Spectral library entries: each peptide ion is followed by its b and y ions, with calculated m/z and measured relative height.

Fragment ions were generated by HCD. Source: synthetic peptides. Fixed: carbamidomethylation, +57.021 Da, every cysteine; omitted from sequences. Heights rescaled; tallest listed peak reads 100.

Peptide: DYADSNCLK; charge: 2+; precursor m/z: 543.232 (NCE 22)
147.113 4 y1+
260.197 1 y2+
279.098 47 b2+
350.135 13 b3+
404.187 4 y7++
420.228 1 y3+
465.162 3 b4+
485.719 4 y8++
552.194 1 b5+
621.302 15 y5+
736.329 44 y6+
807.367 100 y7+

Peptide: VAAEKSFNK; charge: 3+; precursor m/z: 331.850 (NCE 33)
147.113 100 y1+
171.113 16 b2+
261.156 38 y2+
312.179 7 y5++
408.224 12 y3+
412.219 13 y7++
495.256 58 y4+
623.351 30 y5+
752.394 16 y6+
823.431 9 y7+

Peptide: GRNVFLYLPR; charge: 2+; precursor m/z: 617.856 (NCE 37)
175.119 50 y1+
214.130 28 b2+
272.172 56 y2+
287.658 4 b5++
328.173 14 b3+
344.200 6 b6++
385.256 22 y3+
425.732 4 b7++
427.241 7 b4+
548.319 49 y4+
574.310 20 b5+
589.346 7 y9++
661.403 55 y5+
687.394 64 b6+
808.472 100 y6+
850.457 94 b7+
907.540 36 y7+
963.541 53 b8+
1021.583 61 y8+
1060.594 5 b9+

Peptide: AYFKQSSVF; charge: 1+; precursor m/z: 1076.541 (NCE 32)
235.108 100 b2+
382.176 32 b3+
510.271 14 b4+
638.330 98 b5+
695.372 30 y6+
725.362 24 b6+
812.394 13 b7+
911.462 9 b8+

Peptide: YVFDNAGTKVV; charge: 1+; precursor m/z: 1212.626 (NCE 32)
263.139 100 b2+
345.250 55 y3+
410.207 14 b3+
446.297 21 y4+
503.319 33 y5+
525.234 48 b4+
574.356 26 y6+
639.277 29 b5+
688.399 46 y7+
710.314 65 b6+
767.336 21 b7+
868.384 19 b8+
950.494 33 y9+
996.479 35 b9+
1049.563 15 y10+
1095.547 93 b10+

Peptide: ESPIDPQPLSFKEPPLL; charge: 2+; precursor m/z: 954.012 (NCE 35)
132.102 1 y1+
217.082 3 b2+
245.186 3 y2+
314.135 3 b3+
342.239 17 y3+
439.292 100 y4+
542.246 3 b5+
568.334 1 y5+
570.837 2 y10++
639.298 1 b6+
683.392 2 y12++
696.429 5 y6+
767.357 3 b7+
843.497 3 y7+
845.974 2 y15++
930.529 4 y8+
1140.666 16 y10+
1365.778 8 y12+
1468.732 1 b13+
1480.805 1 y13+
1593.889 1 y14+

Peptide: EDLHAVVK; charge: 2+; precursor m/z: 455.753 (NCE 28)
147.113 100 y1+
245.077 22 b2+
246.181 31 y2+
277.176 29 y5++
333.719 52 y6++
345.250 10 y3+
391.232 21 y7++
416.287 45 y4+
553.346 54 y5+
566.257 27 b5+
665.325 44 b6+
666.430 19 y6+
764.394 33 b7+

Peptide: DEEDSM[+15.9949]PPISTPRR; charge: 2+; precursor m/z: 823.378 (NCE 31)
175.119 17 y1+
245.077 9 b2+
374.119 2 b3+
428.273 6 y3+
462.275 37 y8++
489.146 5 b4+
529.320 2 y4+
535.792 2 y9++
576.178 8 b5+
579.308 100 y10++
616.353 5 y5+
636.822 11 y11++
701.343 14 y12++
723.214 5 b6+
765.865 58 y13++
826.489 5 y7+
923.542 22 y8+
1471.637 4 b13+

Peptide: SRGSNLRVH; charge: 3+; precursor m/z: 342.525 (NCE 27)
156.077 100 y1+
255.145 12 y2+
262.669 6 y4++
386.215 76 b7++
388.194 11 b4+
391.717 8 y7++
411.246 16 y3+
435.749 16 b8++
502.237 22 b5+
524.330 8 y4+
615.321 5 b6+